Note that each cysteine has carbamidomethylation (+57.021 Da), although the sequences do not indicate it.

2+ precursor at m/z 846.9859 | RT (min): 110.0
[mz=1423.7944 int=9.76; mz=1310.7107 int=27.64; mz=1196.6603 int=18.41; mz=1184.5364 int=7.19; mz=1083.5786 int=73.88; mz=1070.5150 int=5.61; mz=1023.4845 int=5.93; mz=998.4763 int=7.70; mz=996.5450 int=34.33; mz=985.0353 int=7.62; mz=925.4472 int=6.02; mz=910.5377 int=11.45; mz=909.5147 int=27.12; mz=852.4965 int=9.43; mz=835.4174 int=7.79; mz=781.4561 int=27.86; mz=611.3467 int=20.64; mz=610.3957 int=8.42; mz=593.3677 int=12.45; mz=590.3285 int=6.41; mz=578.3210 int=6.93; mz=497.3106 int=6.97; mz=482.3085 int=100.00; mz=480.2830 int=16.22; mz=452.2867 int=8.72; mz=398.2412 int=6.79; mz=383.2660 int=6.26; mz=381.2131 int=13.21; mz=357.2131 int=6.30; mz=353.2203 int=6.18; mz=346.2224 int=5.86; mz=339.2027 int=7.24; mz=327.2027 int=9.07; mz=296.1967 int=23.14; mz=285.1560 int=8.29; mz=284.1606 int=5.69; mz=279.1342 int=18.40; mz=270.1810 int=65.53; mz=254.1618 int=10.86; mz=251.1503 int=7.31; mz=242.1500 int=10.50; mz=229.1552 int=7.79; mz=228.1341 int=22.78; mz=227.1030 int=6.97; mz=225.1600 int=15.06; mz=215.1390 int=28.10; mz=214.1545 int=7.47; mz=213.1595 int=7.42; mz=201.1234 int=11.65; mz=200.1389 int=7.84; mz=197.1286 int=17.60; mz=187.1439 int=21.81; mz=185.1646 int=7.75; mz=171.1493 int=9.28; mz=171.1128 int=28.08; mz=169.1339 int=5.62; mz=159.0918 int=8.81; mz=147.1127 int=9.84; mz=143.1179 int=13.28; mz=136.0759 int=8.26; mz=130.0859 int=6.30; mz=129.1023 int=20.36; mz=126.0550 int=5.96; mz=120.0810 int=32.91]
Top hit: GLVLNLSSGAGLEPRPL
Probability correct: 0.99
Alternatives: nothing close
Modified residues: none
Formula: C75H129N21O23
Calculated monoisotopic mass: 1691.9570 Da
Share of listed intensity explained: 62%
Bond coverage: 12 of 16
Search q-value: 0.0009
Observed mass: 1691.957 Da
Termini: one end was not made by the enzyme
Order not fixed by the main ion series: G1-L2, G11-L12, P14-R15, P16-L17
What each peak is:
[mz=1423.7944 int=9.76 "y14"; mz=1310.7107 int=27.64 "y13"; mz=1196.6603 int=18.41 "y12"; mz=1184.5364 int=7.19 "unassigned"; mz=1083.5786 int=73.88 "y11"; mz=1070.5150 int=5.61 "unassigned"; mz=1023.4845 int=5.93 "unassigned"; mz=998.4763 int=7.70 "unassigned"; mz=996.5450 int=34.33 "y10"; mz=985.0353 int=7.62 "unassigned"; mz=925.4472 int=6.02 "unassigned"; mz=910.5377 int=11.45 "unassigned"; mz=909.5147 int=27.12 "y9"; mz=852.4965 int=9.43 "y8"; mz=835.4174 int=7.79 "unassigned"; mz=781.4561 int=27.86 "y7"; mz=611.3467 int=20.64 "y5"; mz=610.3957 int=8.42 "b6"; mz=593.3677 int=12.45 "b6-NH3"; mz=590.3285 int=6.41 "y12-NH3^2+"; mz=578.3210 int=6.93 "unassigned"; mz=497.3106 int=6.97 "b5"; mz=482.3085 int=100.00 "y4"; mz=480.2830 int=16.22 "b5-NH3"; mz=452.2867 int=8.72 "unassigned"; mz=398.2412 int=6.79 "unassigned"; mz=383.2660 int=6.26 "b4"; mz=381.2131 int=13.21 "unassigned"; mz=357.2131 int=6.30 "unassigned"; mz=353.2203 int=6.18 "unassigned"; mz=346.2224 int=5.86 "unassigned"; mz=339.2027 int=7.24 "unassigned"; mz=327.2027 int=9.07 "internal-VLN"; mz=296.1967 int=23.14 "unassigned"; mz=285.1560 int=8.29 "unassigned"; mz=284.1606 int=5.69 "unassigned"; mz=279.1342 int=18.40 "unassigned"; mz=270.1810 int=65.53 "b3"; mz=254.1618 int=10.86 "internal-PR"; mz=251.1503 int=7.31 "unassigned"; mz=242.1500 int=10.50 "internal-AGL"; mz=229.1552 int=7.79 "y2"; mz=228.1341 int=22.78 "internal-LN"; mz=227.1030 int=6.97 "internal-EP"; mz=225.1600 int=15.06 "unassigned"; mz=215.1390 int=28.10 "unassigned"; mz=214.1545 int=7.47 "unassigned"; mz=213.1595 int=7.42 "internal-LV"; mz=201.1234 int=11.65 "internal-LS"; mz=200.1389 int=7.84 "internal-LN-CO"; mz=197.1286 int=17.60 "unassigned"; mz=187.1439 int=21.81 "unassigned"; mz=185.1646 int=7.75 "internal-LV-CO"; mz=171.1493 int=9.28 "unassigned"; mz=171.1128 int=28.08 "b2"; mz=169.1339 int=5.62 "unassigned"; mz=159.0918 int=8.81 "unassigned"; mz=147.1127 int=9.84 "unassigned"; mz=143.1179 int=13.28 "a2"; mz=136.0759 int=8.26 "unassigned"; mz=130.0859 int=6.30 "unassigned"; mz=129.1023 int=20.36 "unassigned"; mz=126.0550 int=5.96 "unassigned"; mz=120.0810 int=32.91 "unassigned"]

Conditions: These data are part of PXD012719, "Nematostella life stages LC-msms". The sample was prepared from Nematostella vectensis. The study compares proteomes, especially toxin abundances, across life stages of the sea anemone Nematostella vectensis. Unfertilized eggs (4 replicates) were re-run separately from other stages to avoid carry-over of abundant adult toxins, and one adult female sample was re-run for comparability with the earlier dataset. Proteolytic enzyme: trypsin. Instrument = Q Exactive; fragmentation = HCD.